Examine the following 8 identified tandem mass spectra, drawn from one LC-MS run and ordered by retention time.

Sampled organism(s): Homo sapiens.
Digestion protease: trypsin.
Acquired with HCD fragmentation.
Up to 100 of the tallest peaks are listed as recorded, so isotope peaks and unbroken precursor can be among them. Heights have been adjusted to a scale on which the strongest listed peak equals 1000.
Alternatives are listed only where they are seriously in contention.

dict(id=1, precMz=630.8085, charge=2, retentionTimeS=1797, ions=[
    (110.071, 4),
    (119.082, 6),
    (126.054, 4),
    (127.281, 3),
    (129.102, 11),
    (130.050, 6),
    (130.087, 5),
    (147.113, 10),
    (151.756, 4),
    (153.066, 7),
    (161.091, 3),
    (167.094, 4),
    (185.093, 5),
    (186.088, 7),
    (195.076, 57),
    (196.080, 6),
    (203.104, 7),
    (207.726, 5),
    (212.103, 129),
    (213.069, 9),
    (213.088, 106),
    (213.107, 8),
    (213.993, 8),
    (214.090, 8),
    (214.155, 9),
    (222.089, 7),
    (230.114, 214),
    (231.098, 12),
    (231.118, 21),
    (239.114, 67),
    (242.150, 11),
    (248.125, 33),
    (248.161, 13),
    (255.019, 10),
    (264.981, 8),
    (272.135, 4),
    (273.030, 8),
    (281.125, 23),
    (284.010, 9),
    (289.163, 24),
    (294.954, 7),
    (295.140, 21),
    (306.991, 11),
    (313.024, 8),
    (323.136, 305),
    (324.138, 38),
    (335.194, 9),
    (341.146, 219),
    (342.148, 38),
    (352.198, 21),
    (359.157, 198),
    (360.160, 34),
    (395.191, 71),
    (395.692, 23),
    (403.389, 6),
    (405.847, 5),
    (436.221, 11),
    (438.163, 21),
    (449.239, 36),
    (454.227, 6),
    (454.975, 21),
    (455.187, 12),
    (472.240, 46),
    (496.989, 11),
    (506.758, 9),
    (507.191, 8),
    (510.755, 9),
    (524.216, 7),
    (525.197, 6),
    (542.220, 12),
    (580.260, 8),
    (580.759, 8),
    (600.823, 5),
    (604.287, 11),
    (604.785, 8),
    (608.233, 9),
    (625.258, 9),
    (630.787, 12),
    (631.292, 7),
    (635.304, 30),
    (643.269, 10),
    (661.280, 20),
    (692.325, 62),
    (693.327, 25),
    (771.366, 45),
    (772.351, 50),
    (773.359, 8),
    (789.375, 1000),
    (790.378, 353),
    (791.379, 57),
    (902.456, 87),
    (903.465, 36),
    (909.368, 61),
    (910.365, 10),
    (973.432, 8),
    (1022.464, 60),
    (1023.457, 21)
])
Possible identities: {"(+42.01)-STQLPGGENSTK": "very high"}
Fragment assignments:
| m/z | ion |
|---|---|
| 129.102 | y1-H2O |
| 130.050 | b1 |
| 130.087 | y1-NH3 |
| 147.113 | y1 |
| 203.104 | a2 |
| 212.103 | int. PGG |
| 213.088 | b2-H2O |
| 213.107 | int. PGG M+1 |
| 214.090 | b2-H2O M+1 |
| 214.155 | int. QL-CO |
| 230.114 | int. TQ |
| 231.098 | b2 |
| 231.118 | int. TQ M+1 |
| 242.150 | int. QL |
| 248.161 | y2 |
| 335.194 | y3 |
| 341.146 | b3-H2O |
| 342.148 | b3-H2O M+1 |
| 359.157 | b3 |
| 360.160 | b3 M+1 |
| 395.191 | y8(2+) |
| 395.692 | y8(2+) M+1 |
| 449.239 | y4 |
| 454.227 | b4-H2O |
| 455.187 | int. PGGEN |
| 472.240 | b4 |
| 506.758 | y10-H2O(2+) |
| 542.220 | int. PGGENS |
| 635.304 | y6 |
| 692.325 | y7 |
| 693.327 | y7 M+1 |
| 771.366 | y8-H2O |
| 772.351 | y8-NH3 |
| 773.359 | y8-NH3 M+1 |
| 789.375 | y8 |
| 790.378 | y8 M+1 |
| 791.379 | y8 M+2 |
| 902.456 | y9 |
| 903.465 | y9 M+1 |

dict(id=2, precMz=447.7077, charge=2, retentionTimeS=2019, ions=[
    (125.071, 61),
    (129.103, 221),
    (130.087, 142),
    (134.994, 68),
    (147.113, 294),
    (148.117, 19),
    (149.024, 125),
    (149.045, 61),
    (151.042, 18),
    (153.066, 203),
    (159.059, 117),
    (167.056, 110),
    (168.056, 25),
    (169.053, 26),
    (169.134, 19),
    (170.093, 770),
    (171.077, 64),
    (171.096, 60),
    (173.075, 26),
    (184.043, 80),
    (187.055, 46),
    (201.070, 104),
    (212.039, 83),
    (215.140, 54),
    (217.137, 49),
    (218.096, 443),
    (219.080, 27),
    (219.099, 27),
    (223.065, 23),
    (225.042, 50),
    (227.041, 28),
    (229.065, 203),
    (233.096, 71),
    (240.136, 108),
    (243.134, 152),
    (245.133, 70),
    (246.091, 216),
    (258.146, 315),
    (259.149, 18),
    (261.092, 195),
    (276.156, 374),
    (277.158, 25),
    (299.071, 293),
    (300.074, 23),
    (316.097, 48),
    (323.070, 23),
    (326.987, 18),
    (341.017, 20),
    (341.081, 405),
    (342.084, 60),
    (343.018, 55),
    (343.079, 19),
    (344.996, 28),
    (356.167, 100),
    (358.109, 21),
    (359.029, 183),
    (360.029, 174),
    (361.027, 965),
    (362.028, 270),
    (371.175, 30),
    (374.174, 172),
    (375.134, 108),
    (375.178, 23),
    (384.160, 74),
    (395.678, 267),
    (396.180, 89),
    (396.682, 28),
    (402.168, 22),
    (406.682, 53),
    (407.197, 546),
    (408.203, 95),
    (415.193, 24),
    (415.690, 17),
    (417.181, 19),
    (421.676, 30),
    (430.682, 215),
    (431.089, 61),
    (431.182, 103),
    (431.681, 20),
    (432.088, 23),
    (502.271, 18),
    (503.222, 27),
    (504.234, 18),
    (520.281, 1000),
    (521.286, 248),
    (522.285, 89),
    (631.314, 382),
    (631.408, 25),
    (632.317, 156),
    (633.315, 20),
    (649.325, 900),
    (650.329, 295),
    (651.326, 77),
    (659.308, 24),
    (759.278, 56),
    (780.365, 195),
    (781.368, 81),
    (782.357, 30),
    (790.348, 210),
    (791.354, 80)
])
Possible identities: {"NMELMEK": "very high"}
Fragment assignments:
| m/z | ion |
|---|---|
| 129.103 | y1-H2O |
| 130.087 | y1-NH3 |
| 147.113 | y1 |
| 148.117 | y1 M+1 |
| 215.140 | int. EL-CO |
| 217.137 | int. LM-CO |
| 218.096 | a2 |
| 219.099 | a2 M+1 |
| 229.065 | b2-NH3 |
| 233.096 | int. ME-CO |
| 243.134 | int. EL |
| 245.133 | int. LM |
| 246.091 | b2 |
| 258.146 | y2-H2O |
| 259.149 | y2-H2O M+1 |
| 261.092 | int. ME |
| 276.156 | y2 |
| 277.158 | y2 M+1 |
| 356.167 | int. MEL-H2O |
| 358.109 | b3-NH3 |
| 374.174 | int. MEL |
| 375.134 | b3 |
| 375.178 | int. MEL M+1 |
| 407.197 | y3 |
| 408.203 | y3 M+1 |
| 502.271 | y4-H2O |
| 503.222 | int. ELME |
| 520.281 | y4 |
| 521.286 | y4 M+1 |
| 522.285 | y4 M+2 |
| 631.314 | y5-H2O |
| 632.317 | y5-H2O M+1 |
| 649.325 | y5 |
| 650.329 | y5 M+1 |
| 651.326 | y5 M+2 |
| 780.365 | y6 |
| 781.368 | y6 M+1 |

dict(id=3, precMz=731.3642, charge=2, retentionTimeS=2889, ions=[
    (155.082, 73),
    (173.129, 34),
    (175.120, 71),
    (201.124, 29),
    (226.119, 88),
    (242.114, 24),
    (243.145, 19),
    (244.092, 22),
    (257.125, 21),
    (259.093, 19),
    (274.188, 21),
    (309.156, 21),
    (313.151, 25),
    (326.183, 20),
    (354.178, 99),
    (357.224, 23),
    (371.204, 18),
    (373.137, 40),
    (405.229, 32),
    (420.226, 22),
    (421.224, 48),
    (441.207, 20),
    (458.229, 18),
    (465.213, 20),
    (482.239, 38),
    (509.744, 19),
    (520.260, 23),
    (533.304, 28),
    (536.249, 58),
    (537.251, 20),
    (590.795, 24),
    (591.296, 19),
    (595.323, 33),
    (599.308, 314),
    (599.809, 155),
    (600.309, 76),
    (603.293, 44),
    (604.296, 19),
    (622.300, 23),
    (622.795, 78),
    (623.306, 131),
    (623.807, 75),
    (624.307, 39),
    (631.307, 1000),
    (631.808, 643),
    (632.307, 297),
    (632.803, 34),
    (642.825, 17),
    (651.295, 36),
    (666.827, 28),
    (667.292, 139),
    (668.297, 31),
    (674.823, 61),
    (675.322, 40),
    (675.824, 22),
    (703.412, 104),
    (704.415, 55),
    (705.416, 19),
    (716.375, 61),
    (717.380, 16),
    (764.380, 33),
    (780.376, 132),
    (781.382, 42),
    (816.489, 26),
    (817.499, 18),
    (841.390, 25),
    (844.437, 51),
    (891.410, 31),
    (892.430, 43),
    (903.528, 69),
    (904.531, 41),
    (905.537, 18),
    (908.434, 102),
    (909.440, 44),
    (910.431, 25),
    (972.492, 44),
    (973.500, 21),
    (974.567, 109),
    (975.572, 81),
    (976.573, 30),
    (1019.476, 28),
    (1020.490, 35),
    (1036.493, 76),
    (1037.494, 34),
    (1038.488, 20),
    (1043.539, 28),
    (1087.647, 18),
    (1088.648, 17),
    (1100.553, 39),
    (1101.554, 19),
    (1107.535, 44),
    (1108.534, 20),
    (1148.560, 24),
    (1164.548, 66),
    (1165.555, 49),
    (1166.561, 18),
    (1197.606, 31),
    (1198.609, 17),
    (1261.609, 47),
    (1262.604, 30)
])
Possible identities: {"LSPGAQQLMDM(+15.99)VR": "high", "LSPGAQQLM(+15.99)DMVR": "very low"}
The site of the modification is ambiguous.
Fragment assignments for the first candidate:
| m/z | ion |
|---|---|
| 155.082 | int. PG |
| 173.129 | a2 |
| 175.120 | y1 |
| 201.124 | b2 |
| 226.119 | int. PGA |
| 242.114 | int. SPG |
| 257.125 | int. QQ |
| 274.188 | y2 |
| 313.151 | int. SPGA |
| 354.178 | int. PGAQ |
| 357.224 | y3-CH4SO |
| 421.224 | y3 |
| 482.239 | int. PGAQQ |
| 509.744 | y8-H2O(2+) |
| 536.249 | y4 |
| 537.251 | y4 M+1 |
| 595.323 | int. PGAQQL |
| 599.308 | y11-CH4SO(2+) |
| 599.809 | y11-CH4SO(2+) M+1 |
| 600.309 | y11-CH4SO(2+) M+2 |
| 603.293 | y5-CH4SO |
| 604.296 | y5-CH4SO M+1 |
| 622.300 | y11-H2O(2+) |
| 622.795 | y11-NH3(2+) |
| 631.307 | y11(2+) |
| 631.808 | y11(2+) M+1 |
| 632.307 | y11(2+) M+2 |
| 632.803 | y11(2+) M+3 |
| 642.825 | y12-CH4SO(2+) |
| 667.292 | y5 |
| 668.297 | y5 M+1 |
| 674.823 | y12(2+) |
| 675.322 | y12(2+) M+1 |
| 675.824 | y12(2+) M+2 |
| 716.375 | y6-CH4SO |
| 717.380 | y6-CH4SO M+1 |
| 780.376 | y6 |
| 781.382 | y6 M+1 |
| 844.437 | y7-CH4SO |
| 891.410 | y7-NH3 |
| 908.434 | y7 |
| 909.440 | y7 M+1 |
| 972.492 | y8-CH4SO |
| 973.500 | y8-CH4SO M+1 |
| 1019.476 | y8-NH3 |
| 1036.493 | y8 |
| 1037.494 | y8 M+1 |
| 1038.488 | y8 M+2 |
| 1043.539 | y9-CH4SO |
| 1100.553 | y10-CH4SO |
| 1101.554 | y10-CH4SO M+1 |
| 1107.535 | y9 |
| 1108.534 | y9 M+1 |
| 1164.548 | y10 |
| 1165.555 | y10 M+1 |
| 1166.561 | y10 M+2 |
| 1197.606 | y11-CH4SO |
| 1198.609 | y11-CH4SO M+1 |
| 1261.609 | y11 |
| 1262.604 | y11 M+1 |
Another precursor seems to contribute: GGEEIASIGILSSAR, 2+, precursor 730.39. Ions: b3 244.092, b4 373.137, y5 533.304, y7 703.412, y9 903.528, y10 974.567, y11 1087.647

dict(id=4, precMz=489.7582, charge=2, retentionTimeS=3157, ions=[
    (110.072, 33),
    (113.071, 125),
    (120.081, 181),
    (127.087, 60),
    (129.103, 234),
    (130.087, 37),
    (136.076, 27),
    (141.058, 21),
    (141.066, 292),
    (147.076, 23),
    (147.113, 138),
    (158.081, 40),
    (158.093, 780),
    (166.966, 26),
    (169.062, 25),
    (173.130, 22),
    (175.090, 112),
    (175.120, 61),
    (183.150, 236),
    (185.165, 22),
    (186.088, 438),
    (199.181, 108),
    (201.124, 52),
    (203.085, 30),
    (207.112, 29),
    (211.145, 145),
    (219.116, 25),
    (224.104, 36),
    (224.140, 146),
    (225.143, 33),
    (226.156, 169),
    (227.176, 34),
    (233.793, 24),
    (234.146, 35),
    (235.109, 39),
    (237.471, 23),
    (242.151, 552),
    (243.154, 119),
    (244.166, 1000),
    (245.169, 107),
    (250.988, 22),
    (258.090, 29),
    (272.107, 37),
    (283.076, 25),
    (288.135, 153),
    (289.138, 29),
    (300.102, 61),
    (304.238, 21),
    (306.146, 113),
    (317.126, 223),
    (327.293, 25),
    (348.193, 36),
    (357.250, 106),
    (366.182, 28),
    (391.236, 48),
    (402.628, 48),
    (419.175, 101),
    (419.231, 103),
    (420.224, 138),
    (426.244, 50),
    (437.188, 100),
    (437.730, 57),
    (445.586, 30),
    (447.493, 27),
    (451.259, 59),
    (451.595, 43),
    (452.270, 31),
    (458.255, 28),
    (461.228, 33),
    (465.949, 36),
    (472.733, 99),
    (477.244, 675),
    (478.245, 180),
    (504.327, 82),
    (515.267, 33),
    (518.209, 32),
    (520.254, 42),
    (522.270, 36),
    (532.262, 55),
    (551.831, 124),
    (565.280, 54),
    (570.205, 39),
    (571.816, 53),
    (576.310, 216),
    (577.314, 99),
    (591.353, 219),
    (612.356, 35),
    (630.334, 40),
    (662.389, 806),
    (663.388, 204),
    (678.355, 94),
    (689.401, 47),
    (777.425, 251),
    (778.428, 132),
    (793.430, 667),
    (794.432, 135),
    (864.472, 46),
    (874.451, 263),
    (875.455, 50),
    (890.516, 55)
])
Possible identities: {"NAMASFLPK": "very high"}
Fragment assignments:
| m/z | ion |
|---|---|
| 120.081 | Imm-F |
| 129.103 | y1-H2O |
| 130.087 | y1-NH3 |
| 147.113 | y1 |
| 158.093 | a2 |
| 169.062 | b2-NH3 |
| 175.090 | int. AM-CO |
| 183.150 | int. LP-CO |
| 186.088 | b2 |
| 203.085 | int. AM |
| 207.112 | int. SF-CO |
| 211.145 | int. LP |
| 226.156 | y2-H2O |
| 235.109 | int. SF |
| 244.166 | y2 |
| 245.169 | y2 M+1 |
| 288.135 | int. ASF-H2O |
| 289.138 | int. ASF-H2O M+1 |
| 300.102 | b3-NH3 |
| 306.146 | int. ASF |
| 317.126 | b3 |
| 348.193 | int. SFL |
| 357.250 | y3 |
| 419.231 | int. ASFL |
| 437.188 | int. MASF |
| 591.353 | y5 |
| 662.389 | y6 |
| 663.388 | y6 M+1 |
| 793.430 | y7 |
| 794.432 | y7 M+1 |
| 864.472 | y8 |

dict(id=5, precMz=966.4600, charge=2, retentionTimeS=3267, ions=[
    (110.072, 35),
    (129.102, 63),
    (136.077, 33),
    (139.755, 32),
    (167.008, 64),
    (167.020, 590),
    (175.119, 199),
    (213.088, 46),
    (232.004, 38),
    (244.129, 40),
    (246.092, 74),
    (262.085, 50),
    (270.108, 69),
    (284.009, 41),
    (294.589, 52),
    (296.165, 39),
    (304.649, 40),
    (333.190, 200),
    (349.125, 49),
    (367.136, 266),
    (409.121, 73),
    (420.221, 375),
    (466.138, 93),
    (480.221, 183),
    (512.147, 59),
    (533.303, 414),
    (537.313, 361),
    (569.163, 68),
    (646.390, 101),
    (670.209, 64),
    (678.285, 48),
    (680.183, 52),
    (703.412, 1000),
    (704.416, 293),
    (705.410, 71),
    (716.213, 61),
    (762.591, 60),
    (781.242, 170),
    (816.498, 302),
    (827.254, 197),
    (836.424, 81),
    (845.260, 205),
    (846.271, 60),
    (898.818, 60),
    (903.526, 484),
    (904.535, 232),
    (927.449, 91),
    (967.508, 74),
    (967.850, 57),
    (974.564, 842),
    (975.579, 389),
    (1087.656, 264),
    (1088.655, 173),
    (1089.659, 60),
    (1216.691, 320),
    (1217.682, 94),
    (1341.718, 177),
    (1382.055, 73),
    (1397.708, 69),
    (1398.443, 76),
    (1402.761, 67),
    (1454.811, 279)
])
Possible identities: {"(+43.01)-C(+57.02)GPDGGEEIASIGILSSAR": "very high"}
Fragment assignments:
| m/z | ion |
|---|---|
| 175.119 | y1 |
| 213.088 | int. PD |
| 270.108 | int. GPD |
| 333.190 | y3 |
| 420.221 | y4 |
| 533.303 | y5 |
| 646.390 | y6 |
| 703.412 | y7 |
| 704.416 | y7 M+1 |
| 816.498 | y8 |
| 827.254 | b8-H2O |
| 836.424 | y17(2+) |
| 903.526 | y9 |
| 904.535 | y9 M+1 |
| 974.564 | y10 |
| 1087.656 | y11 |
| 1088.655 | y11 M+1 |
| 1089.659 | y11 M+2 |
| 1216.691 | y12 |
| 1402.761 | y14 |

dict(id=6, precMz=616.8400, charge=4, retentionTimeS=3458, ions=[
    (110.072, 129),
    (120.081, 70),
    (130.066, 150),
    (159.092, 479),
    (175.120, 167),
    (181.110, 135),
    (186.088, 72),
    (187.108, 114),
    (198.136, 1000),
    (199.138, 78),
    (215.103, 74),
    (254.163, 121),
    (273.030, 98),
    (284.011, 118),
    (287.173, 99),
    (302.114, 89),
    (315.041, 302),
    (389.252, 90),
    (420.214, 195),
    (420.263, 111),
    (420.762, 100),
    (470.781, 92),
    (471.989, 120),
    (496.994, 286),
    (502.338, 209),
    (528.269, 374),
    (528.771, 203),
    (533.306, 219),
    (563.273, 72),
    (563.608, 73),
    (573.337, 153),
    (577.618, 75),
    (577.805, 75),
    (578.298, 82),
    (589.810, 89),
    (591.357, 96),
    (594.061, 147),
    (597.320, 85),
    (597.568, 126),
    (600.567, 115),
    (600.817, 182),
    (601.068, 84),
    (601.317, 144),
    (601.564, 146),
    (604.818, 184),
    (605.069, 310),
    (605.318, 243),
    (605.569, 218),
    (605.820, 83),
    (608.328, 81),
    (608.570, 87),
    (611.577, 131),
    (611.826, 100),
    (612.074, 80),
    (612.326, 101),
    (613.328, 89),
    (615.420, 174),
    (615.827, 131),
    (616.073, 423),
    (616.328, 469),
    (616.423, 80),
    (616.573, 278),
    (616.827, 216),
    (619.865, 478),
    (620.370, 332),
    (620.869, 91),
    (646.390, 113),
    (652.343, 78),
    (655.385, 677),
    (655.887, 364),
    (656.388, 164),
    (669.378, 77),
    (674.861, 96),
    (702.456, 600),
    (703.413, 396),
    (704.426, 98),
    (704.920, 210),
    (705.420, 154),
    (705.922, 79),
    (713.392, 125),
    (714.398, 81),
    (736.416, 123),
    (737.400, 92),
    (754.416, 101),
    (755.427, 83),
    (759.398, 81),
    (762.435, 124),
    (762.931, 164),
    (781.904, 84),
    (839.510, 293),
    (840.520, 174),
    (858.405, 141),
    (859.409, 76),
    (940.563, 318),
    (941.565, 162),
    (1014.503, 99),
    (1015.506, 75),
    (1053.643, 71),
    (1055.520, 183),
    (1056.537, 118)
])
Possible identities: {"(+42.01)-RPTLASSWDVAGGALTHSLLLTR": "very high"}
Fragment assignments:
| m/z | ion |
|---|---|
| 110.072 | Imm-H |
| 159.092 | Imm-W |
| 175.120 | y1 |
| 186.088 | int. AGG |
| 389.252 | y3 |
| 420.263 | y7(2+) |
| 420.762 | y7(2+) M+1 |
| 470.781 | y8(2+) |
| 502.338 | y4 |
| 578.298 | b10(2+) |
| 591.357 | y11(2+) |
| 604.818 | b11-H2O(2+) |
| 605.318 | b11-H2O(2+) M+1 |
| 605.820 | b11-H2O(2+) M+2 |
| 619.865 | y12(2+) |
| 620.370 | y12(2+) M+1 |
| 620.869 | y12(2+) M+2 |
| 646.390 | y13-H2O(2+) |
| 652.343 | y19(3+) |
| 655.385 | y13(2+) |
| 655.887 | y13(2+) M+1 |
| 656.388 | y13(2+) M+2 |
| 702.456 | y6 |
| 704.920 | y14(2+) |
| 705.420 | y14(2+) M+1 |
| 705.922 | y14(2+) M+2 |
| 737.400 | b7-H2O |
| 762.435 | y15(2+) |
| 762.931 | y15(2+) M+1 |
| 839.510 | y7 |
| 840.520 | y7 M+1 |
| 940.563 | y8 |
| 941.565 | y8 M+1 |
| 1053.643 | y9 |

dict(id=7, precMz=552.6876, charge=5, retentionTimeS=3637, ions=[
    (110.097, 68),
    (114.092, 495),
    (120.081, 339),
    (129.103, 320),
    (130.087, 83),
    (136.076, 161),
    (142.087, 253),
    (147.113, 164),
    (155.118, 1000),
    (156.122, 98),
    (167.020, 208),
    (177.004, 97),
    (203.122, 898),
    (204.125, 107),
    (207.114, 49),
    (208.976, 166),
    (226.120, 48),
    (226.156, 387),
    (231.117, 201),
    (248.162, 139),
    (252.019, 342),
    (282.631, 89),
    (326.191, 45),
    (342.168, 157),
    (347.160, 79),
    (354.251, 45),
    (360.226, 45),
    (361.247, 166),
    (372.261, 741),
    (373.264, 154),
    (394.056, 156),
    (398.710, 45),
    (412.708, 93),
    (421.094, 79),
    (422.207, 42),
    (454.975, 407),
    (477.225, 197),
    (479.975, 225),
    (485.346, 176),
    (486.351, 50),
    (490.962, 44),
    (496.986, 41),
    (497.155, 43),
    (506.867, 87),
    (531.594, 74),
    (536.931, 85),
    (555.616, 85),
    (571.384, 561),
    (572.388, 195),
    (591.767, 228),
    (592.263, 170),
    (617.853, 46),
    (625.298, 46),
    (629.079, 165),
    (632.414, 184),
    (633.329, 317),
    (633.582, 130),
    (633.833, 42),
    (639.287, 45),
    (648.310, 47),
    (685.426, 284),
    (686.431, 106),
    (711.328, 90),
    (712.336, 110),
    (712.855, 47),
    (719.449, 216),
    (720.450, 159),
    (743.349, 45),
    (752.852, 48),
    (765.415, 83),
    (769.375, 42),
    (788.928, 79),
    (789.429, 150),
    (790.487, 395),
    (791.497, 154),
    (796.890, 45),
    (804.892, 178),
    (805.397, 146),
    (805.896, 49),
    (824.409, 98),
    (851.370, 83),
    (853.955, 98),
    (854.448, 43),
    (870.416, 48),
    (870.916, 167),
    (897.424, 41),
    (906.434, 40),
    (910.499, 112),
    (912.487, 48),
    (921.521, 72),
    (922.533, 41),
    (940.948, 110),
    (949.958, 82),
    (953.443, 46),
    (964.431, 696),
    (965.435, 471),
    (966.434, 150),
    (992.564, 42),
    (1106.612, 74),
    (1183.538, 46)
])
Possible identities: {"VMPQNHSFLENDLKNAMASFLPKK": "very high"}
Fragment assignments:
| m/z | ion |
|---|---|
| 120.081 | Imm-F |
| 129.103 | y1-H2O |
| 130.087 | y1-NH3 |
| 147.113 | y1 |
| 203.122 | a2 |
| 204.125 | a2 M+1 |
| 231.117 | b2 |
| 354.251 | y3-H2O |
| 360.226 | y6(2+) |
| 372.261 | y3 |
| 373.264 | y3 M+1 |
| 477.225 | int. PQNH |
| 485.346 | y4 |
| 486.351 | y4 M+1 |
| 617.853 | y11(2+) |
| 632.414 | y5 |
| 719.449 | y6 |
| 720.450 | y6 M+1 |
| 788.928 | y14(2+) |
| 789.429 | y14(2+) M+1 |
| 790.487 | y7 |
| 791.497 | y7 M+1 |
| 921.521 | y8 |
| 992.564 | y9 |
| 1106.612 | y10 |

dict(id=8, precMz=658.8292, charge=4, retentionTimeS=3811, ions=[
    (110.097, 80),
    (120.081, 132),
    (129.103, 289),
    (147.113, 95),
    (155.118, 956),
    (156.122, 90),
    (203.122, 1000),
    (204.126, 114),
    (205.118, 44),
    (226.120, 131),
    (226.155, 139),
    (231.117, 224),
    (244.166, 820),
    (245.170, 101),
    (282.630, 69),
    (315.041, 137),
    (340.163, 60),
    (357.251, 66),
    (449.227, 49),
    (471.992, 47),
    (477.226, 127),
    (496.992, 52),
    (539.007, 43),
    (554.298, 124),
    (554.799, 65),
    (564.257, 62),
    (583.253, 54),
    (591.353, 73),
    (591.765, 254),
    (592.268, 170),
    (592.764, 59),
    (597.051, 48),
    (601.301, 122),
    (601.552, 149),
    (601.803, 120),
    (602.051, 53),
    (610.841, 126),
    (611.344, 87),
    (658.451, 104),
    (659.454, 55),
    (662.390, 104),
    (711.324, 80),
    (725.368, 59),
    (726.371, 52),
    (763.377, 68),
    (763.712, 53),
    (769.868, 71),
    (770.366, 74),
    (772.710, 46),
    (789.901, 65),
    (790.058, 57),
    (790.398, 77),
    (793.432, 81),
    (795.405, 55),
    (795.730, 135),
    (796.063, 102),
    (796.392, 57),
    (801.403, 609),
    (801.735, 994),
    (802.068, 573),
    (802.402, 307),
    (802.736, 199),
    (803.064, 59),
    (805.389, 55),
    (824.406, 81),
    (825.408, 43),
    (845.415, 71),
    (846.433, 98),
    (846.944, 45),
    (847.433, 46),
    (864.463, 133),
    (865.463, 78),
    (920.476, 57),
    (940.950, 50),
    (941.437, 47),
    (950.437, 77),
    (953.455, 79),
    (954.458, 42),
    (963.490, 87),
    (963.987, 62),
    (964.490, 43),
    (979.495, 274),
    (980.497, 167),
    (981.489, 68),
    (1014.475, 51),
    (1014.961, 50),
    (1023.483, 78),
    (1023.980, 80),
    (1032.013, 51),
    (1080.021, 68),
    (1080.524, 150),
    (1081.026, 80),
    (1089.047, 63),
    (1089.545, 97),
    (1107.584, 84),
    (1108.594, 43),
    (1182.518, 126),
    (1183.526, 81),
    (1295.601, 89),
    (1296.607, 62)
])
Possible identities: {"VMPQNHSFLENDLKN(+0.98)AMASFLPK": "very high"}
Fragment assignments:
| m/z | ion |
|---|---|
| 120.081 | Imm-F |
| 129.103 | y1-H2O |
| 147.113 | y1 |
| 203.122 | a2 |
| 204.126 | a2 M+1 |
| 226.120 | int. PQ |
| 226.155 | y2-H2O |
| 231.117 | b2 |
| 244.166 | y2 |
| 245.170 | y2 M+1 |
| 340.163 | int. PQN |
| 357.251 | y3 |
| 554.298 | y10(2+) |
| 554.799 | y10(2+) M+1 |
| 564.257 | int. PQNHS |
| 591.353 | y5 |
| 601.301 | y21(4+) |
| 601.552 | y21(4+) M+1 |
| 601.803 | y21(4+) M+2 |
| 602.051 | y21(4+) M+3 |
| 610.841 | y11(2+) |
| 611.344 | y11(2+) M+1 |
| 662.390 | y6 |
| 711.324 | int. PQNHSF |
| 725.368 | y13(2+) |
| 789.901 | y14(2+) |
| 790.398 | y14(2+) M+1 |
| 793.432 | y7 |
| 801.403 | y21(3+) |
| 801.735 | y21(3+) M+1 |
| 802.068 | y21(3+) M+2 |
| 802.402 | y21(3+) M+3 |
| 846.433 | y15(2+) |
| 864.463 | y8 |
| 865.463 | y8 M+1 |
| 941.437 | b8 |
| 963.490 | y17(2+) |
| 963.987 | y17(2+) M+1 |
| 964.490 | y17(2+) M+2 |
| 979.495 | y9 |
| 980.497 | y9 M+1 |
| 1032.013 | y18(2+) |
| 1080.021 | y19-H2O(2+) |
| 1080.524 | y19-NH3(2+) |
| 1081.026 | y19-NH3(2+) M+1 |
| 1089.047 | y19(2+) |
| 1089.545 | y19(2+) M+1 |
| 1107.584 | y10 |
| 1108.594 | y10 M+1 |